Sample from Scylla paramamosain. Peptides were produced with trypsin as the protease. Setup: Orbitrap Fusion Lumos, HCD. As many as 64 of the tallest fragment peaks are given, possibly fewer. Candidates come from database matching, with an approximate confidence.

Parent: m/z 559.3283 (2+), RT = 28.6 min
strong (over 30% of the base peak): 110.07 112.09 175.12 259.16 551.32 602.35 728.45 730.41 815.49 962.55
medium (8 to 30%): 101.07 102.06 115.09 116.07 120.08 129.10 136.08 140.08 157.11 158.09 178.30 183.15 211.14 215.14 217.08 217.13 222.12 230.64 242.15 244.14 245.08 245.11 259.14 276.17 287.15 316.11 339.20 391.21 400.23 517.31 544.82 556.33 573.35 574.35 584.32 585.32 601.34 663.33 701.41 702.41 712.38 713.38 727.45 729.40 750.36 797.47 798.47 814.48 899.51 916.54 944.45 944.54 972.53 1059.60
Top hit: RFSPIQLTR [0.99]
Theoretical neutral mass: 1116.6404 Da
Precursor error: +1.5 ppm
Matched intensity: 40%
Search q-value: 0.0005
Protein: C-1-tetrahydrofolate synthase, cytoplasmic (O3P69_012202, A0AAW0TC43)
Residues: 566-574
Taxon: Scylla paramamosain
Marked peaks:
| m/z | ion |
|---|---|
| 101.07 | Imm-Q |
| 112.09 | Imm-R-NH3 |
| 120.08 | Imm-F |
| 157.11 | y1-H2O+ |
| 158.09 | y1-NH3+ |
| 175.12 | y1+ |
| 259.14 | y2-NH3+ |
| 259.16 | y4++ |
| 276.17 | y2+ |
| 287.15 | b2-NH3+ |
| 339.20 | int(PIQ) |
| 391.21 | b3+ |
| 517.31 | y4+ |
| 573.35 | a5+ |
| 584.32 | b5-NH3+ |
| 601.34 | b5+ |
| 701.41 | a6+ |
| 712.38 | b6-NH3+ |
| 727.45 | y6+ |
| 729.40 | b6+ |
| 814.48 | y7+ |